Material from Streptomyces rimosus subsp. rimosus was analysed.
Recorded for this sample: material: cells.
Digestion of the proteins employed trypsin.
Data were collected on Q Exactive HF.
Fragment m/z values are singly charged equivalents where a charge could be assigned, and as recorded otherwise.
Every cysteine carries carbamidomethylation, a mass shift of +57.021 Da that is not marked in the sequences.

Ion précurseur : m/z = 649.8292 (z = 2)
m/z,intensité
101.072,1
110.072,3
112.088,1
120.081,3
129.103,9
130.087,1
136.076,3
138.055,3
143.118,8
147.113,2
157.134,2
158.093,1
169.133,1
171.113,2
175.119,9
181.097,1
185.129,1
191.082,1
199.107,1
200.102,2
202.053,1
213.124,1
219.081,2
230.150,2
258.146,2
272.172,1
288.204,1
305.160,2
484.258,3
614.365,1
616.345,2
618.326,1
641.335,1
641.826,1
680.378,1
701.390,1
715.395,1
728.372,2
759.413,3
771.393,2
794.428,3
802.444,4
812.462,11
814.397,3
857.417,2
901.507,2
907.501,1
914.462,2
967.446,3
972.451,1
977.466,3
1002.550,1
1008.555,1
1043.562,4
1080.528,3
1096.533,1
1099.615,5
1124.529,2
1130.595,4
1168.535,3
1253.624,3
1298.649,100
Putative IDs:
* IGRDETAAYFR (prob. 99%)
Calculated monoisotopic mass: 1297.6415 Da; Mass error: +1.8 ppm; Bonds covered: 7 of 10; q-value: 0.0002; Species: Streptomyces rimosus; Neutral mass: 1297.644 Da; Order not shown by the fragments: I1-G2, T6-A8
Ion assignments: 1298.649 is precursor, 175.119 is y1, 143.118 is a2, 120.081 is imm(F), 136.076 is imm(Y), 1168.535 is y10-NH3, 814.397 is b8, 977.466 is b9, 171.113 is b2, 728.372 is y6, 857.417 is y7, 305.160 is y2-NH3, 1124.529 is b10, 158.093 is y1-NH3, 972.451 is y8, 112.088 is imm(R-NH3)